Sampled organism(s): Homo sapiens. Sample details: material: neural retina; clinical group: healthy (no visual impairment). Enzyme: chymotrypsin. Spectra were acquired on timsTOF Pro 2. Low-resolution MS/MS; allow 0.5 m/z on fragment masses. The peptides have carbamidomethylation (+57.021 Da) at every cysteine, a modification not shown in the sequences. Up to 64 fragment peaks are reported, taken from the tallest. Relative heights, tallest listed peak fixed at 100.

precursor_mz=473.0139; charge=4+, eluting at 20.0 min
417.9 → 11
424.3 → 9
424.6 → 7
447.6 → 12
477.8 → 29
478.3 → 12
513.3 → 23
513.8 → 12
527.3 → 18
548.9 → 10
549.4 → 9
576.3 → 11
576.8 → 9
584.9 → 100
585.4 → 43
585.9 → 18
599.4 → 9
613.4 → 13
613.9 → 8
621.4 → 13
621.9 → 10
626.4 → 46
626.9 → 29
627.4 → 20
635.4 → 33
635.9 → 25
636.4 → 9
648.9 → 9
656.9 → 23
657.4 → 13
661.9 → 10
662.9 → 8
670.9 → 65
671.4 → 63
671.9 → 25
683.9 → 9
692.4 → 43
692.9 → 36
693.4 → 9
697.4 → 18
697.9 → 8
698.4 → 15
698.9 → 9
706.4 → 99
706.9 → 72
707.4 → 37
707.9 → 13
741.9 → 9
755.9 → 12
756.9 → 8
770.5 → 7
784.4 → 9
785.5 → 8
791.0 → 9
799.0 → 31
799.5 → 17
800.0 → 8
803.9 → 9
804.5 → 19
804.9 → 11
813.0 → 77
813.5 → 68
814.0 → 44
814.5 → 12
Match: RLQKRGTGGVDTAAVGGVF
Confidence: 99%
Next best: none
Modifications: none | Calculated mass: 1888.0279 Da | Share of listed intensity explained: 31% | Bond coverage: 9 of 18 | Order not shown by the fragments: R1-G9, V18-F19
Interpreted peaks: y5 (478.3), y6 (549.4), b9++ (477.8), b10++ (527.3), b11++ (584.9), b12++ (635.4), b13++ (670.9), b14++ (706.4), b15++ (755.9), b16++ (784.4), b17++ (813.0)